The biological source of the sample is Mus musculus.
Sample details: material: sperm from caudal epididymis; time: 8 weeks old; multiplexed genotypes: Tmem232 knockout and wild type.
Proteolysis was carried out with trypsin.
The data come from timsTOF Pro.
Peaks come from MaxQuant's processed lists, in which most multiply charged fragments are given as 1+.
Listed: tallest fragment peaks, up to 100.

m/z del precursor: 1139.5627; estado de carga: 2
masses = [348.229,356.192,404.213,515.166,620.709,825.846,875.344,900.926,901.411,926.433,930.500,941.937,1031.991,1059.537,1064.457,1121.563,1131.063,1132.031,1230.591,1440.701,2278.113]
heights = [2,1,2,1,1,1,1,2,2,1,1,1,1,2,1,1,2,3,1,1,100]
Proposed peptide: AYLLQNLNEEGSTEKPSQEK [60%]
Peak identities: [(404.213, "y_3 +QEK"), (930.500, "b_8"), (1059.537, "b_9 +E"), (900.926, "y_16-NH3 2+"), (1131.063, "prec-NH3 2+"), (2278.113, "prec")]